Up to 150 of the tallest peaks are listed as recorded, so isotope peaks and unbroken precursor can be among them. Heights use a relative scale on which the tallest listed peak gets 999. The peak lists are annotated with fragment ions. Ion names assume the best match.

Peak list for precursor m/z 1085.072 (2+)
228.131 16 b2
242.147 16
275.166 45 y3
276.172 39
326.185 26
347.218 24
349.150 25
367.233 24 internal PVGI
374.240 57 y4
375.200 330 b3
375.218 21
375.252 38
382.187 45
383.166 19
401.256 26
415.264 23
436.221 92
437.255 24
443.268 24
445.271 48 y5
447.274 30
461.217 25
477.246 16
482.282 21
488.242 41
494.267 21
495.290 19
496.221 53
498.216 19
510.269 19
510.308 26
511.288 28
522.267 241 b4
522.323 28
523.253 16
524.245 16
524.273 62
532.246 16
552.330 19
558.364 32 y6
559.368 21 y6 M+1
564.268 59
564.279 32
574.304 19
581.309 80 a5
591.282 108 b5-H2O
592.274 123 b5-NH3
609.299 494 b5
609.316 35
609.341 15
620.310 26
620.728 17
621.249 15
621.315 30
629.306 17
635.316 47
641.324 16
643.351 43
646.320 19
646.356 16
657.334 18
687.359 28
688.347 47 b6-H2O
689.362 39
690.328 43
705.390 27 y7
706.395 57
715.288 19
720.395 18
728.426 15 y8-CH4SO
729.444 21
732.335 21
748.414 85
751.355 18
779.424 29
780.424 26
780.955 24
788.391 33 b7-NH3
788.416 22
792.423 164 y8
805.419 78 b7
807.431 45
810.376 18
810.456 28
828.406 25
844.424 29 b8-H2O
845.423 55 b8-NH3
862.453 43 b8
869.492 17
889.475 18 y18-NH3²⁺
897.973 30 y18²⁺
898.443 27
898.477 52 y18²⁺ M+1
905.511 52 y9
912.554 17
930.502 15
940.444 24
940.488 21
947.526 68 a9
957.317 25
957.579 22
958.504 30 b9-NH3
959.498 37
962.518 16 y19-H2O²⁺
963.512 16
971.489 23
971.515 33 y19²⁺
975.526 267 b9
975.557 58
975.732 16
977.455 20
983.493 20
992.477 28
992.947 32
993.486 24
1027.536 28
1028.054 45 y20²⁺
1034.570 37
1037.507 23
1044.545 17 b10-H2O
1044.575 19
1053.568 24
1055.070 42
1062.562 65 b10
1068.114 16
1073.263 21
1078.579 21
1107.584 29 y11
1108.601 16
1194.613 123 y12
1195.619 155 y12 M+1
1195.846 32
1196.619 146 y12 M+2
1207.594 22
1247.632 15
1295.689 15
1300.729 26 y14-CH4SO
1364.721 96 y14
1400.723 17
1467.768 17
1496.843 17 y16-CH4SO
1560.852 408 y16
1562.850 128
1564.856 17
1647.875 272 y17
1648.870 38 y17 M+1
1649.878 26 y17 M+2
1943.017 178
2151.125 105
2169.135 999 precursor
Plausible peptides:
1) NIFFSPVGISMALSM(ox)LAVGAK 0.99
Mods: oxidation on M15 | Molecular formula: C99H161N23O27S2 | Monoisotopic mass: 2168.1374 Da | Backbone bonds with an ion: 16 of 20 | Neutral mass: 2168.129 Da | Residues the ladder does not order: P6-V7, M11-A12, G19-K21

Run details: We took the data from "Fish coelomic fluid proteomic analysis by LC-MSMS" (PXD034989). The protein sample was treated with trypsin for digestion. MS/MS acquired on timsTOF Pro.